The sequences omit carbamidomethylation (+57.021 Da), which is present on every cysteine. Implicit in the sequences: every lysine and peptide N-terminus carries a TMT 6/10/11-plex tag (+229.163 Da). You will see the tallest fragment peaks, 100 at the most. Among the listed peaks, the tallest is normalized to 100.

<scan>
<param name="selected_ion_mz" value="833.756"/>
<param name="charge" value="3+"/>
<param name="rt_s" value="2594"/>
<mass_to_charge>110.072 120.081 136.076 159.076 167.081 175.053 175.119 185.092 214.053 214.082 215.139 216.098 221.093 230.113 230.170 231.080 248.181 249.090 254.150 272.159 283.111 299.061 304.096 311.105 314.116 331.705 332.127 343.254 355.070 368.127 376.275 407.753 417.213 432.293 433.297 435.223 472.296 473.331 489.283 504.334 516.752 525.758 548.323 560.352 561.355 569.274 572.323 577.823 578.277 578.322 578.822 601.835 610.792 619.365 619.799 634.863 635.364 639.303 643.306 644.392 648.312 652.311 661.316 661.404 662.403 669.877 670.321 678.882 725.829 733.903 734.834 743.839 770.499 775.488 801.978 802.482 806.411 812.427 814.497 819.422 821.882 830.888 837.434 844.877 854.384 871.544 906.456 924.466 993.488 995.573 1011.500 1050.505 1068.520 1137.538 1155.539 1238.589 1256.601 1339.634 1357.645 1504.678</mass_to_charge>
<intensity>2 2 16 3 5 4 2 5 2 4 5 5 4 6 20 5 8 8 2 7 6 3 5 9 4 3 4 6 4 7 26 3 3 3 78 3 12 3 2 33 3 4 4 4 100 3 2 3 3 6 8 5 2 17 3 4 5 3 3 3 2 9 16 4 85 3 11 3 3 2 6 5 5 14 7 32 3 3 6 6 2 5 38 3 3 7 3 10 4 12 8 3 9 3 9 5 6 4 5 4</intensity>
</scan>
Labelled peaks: 120.081 (imm. F), 136.076 (imm. Y), 159.076 (internal TG), 215.139 (internal LT), 221.093 (internal YG), 230.113 (internal TGA), 230.170 (cleaved tag), 231.080 (internal TM(+15.99)-18), 249.090 (internal TM(+15.99)), 254.150 (internal GLT-18), 272.159 (internal GLT), 283.111 (internal M(+15.99)Y-28), 311.105 (internal M(+15.99)Y), 331.705 (y5^2), 343.254 (b1), 368.127 (internal M(+15.99)YG), 376.275 (y1), 407.753 (y7-18^2), 433.297 (y2), 435.223 (internal YGLT), 472.296 (b2), 489.283 (y8-18^2), 504.334 (y3), 561.355 (y4), 619.365 (b3), 644.392 (y5-18), 662.403 (y5), 775.488 (y6), 814.497 (y7-18), 819.422 (b4-18), 837.434 (b4), 906.456 (b5-18), 924.466 (b5), 993.488 (b6-18), 995.573 (y8), 1011.500 (b6), 1050.505 (b7-18), 1068.520 (b7), 1137.538 (b8-18), 1238.589 (b9-18), 1256.601 (b9), 1339.634 (b10-18), 1357.645 (b10), 1504.678 (b11)
Interpretation: LEFW(+31.99)SSGSTTM(+15.99)YGLTGAGK (confidence 90%)
Mods: dioxidation on W4 and oxidation on M11
Chemical formula: C105[13C]8H173N23[15N]2O36S
Cleavages seen: 16 of 18
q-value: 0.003
Protein: Dissimilatory sulfite reductase-asociated protein DsvD (DQK91_03405, A0A6P1ZJF5)
Position in protein: 51-69
Protein's organism: Oceanidesulfovibrio marinus
Neutral mass: 2498.246 Da

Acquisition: The origin of the sample is Oceanidesulfovibrio marinus. Conditions of this sample: run type: fraction series; strain: CS1; material: cells. Cleavage enzyme: trypsin. Instrument: Q Exactive Plus, HCD.